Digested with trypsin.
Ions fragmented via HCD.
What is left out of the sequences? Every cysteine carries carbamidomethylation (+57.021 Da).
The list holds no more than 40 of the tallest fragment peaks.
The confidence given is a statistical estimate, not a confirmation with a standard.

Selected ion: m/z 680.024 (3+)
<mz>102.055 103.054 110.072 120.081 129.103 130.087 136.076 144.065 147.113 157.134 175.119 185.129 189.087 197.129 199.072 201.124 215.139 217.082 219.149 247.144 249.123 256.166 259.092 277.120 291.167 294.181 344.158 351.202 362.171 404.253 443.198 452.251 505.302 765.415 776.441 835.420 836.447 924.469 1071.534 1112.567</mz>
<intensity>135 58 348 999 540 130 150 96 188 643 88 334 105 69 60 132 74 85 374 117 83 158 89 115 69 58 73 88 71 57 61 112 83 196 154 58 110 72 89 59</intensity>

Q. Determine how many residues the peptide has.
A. Residue count: 18.

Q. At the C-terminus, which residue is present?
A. It is lysine (K).

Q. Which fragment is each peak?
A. F immonium (120.08), a2 (157.13), y1-H2O (129.10), H immonium (110.07), b2 (185.13), y1 (147.11), b3 (256.17), E immonium (102.06), y1-NH3 (130.09), internal FE (277.12), y4 (452.25), y9 (1071.53), internal EE (259.09), y3 (351.20), internal FE-CO (249.12), internal TL (215.14), y8 (924.47), internal TL-H2O (197.13), y14 2+ (835.42), y2 (294.18)

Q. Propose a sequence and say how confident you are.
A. {"AIALKEGFHFEETLTGFK": "99%"}

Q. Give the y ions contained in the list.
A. y1, y2, y3, y4, y8, y9 and y14.

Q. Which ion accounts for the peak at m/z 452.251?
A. m/z 452.251 is labelled y4, which refers to the last 4 residues (TGFK), charge 1+.

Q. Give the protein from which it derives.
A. Phosphopentomutase (PGM2, Q96G03), residues 386 to 403.

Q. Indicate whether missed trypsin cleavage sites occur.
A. The enzyme failed to cut after K5, giving a count of 1.